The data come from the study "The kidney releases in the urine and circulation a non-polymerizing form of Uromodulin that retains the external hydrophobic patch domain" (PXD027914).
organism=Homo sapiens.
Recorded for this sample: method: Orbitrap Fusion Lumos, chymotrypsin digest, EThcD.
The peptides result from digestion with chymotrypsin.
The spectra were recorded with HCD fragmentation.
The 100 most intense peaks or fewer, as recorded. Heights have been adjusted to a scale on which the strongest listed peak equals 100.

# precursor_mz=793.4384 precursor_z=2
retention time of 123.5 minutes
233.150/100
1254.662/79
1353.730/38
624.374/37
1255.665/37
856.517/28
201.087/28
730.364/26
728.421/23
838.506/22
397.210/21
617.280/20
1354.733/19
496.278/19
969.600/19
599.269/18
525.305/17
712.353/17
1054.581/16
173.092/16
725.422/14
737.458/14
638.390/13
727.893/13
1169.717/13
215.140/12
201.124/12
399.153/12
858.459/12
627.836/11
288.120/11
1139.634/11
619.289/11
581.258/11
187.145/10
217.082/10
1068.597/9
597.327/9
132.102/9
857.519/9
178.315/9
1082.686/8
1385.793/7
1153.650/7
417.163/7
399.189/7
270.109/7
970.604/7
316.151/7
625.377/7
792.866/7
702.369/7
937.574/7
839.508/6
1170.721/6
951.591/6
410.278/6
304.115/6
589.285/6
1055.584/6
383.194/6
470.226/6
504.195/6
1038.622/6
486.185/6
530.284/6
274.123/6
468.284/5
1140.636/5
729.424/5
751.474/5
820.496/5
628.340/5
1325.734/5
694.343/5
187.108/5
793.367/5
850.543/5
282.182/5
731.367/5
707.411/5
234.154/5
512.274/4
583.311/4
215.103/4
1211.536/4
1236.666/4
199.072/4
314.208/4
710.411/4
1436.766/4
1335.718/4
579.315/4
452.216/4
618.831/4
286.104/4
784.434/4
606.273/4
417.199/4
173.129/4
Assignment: AESESLLKPLAN[+0.9840]VTL
How sure: very strong
Formula: C70H120N16O25
Precursor error: +0.8 ppm
Intensity explained: 75%
Bonds covered: 12 of 14
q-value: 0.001
Source protein: Alpha-1B-glycoprotein (A1BG, P04217)
Neutral mass: 1584.862 Da
Fragment annotation:
132.102  y1 +L
233.150  y2 +T
728.421  y7
856.517  y8 +K
969.600  y9 +L
1082.686  y10 +L
1169.717  y11 +S
1385.793  y13 +SE
201.087  b2 +AE
288.120  b3 +S
417.163  b4 +E
504.195  b5 +S
617.280  b6 +L
730.364  b7 +L
858.459  b8 +K
1068.597  b10 +PL
1139.634  b11 +A
1254.662  b12 +N[+0.9840]
627.836  b12^2+
1353.730  b13 +V
727.893  b14^2+ +T
215.140  y2-H2O
314.208  y3-H2O
710.411  y7-H2O
838.506  y8-H2O
951.591  y9-H2O
270.109  b3-H2O
399.153  b4-H2O
486.185  b5-H2O
599.269  b6-H2O
712.353  b7-H2O
618.831  b12-H2O^2+
1335.718  b13-H2O
1436.766  b14-H2O
173.092  a2
589.285  a6
702.369  a7
1325.734  a13
784.434  parent-H2O^2+
173.129  int SL-CO
187.108  int N[+0.9840]V-CO
199.072  int ES-H2O
201.124  int SL
215.103  int N[+0.9840]V
217.082  int ES
282.182  int PLA
286.104  int SES-H2O
304.115  int SES
316.151  int N[+0.9840]VT
397.210  int PLAN[+0.9840]
410.278  int KPLA
417.199  int SESL
496.278  int PLAN[+0.9840]V
597.327  int PLAN[+0.9840]VT
234.154  y2 isotope
628.340  b12^2+ isotope
729.424  y7 isotope
731.367  b7 isotope
839.508  y8-H2O isotope
857.519  y8 isotope
970.604  y9 isotope
1140.636  b11 isotope
1170.721  y11 isotope
1255.665  b12 isotope
1354.733  b13 isotope